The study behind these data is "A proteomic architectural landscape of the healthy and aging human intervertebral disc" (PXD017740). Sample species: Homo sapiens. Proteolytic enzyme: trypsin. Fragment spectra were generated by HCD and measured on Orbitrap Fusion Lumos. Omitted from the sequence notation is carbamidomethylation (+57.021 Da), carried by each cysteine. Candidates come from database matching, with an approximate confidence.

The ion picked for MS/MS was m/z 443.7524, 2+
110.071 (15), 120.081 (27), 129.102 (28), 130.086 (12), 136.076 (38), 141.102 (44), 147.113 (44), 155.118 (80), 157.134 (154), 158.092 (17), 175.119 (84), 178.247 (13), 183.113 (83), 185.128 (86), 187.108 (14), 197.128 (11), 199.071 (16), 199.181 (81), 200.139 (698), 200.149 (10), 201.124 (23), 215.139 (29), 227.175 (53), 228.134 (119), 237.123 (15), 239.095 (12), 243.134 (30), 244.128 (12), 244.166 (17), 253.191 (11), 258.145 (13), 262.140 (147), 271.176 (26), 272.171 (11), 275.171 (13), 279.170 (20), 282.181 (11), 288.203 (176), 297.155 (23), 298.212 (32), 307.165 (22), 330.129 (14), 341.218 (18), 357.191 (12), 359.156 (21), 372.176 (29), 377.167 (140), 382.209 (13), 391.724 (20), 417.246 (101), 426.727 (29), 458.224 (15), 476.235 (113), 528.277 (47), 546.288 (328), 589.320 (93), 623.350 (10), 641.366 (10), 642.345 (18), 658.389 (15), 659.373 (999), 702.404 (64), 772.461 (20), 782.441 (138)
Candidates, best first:
1. NIIEELR (prob. 99%)
PTMs: none
Elemental formula: C38H67N11O13
Share of listed intensity explained: 62%
Observed mass: 885.490 Da
Annotated peaks:
y1-NH3	158.092
y1	175.119
internal II-CO	199.181
a2	200.139
internal IE-CO	215.139
internal II	227.175
b2	228.134
internal IE	243.134
y2-NH3	271.176
y2	288.203
b3	341.218
internal IEE	372.176
y3	417.246
y4-H2O	528.277
y4	546.288
y5-H2O	641.366
y5-NH3	642.345
y5	659.373
y6	772.461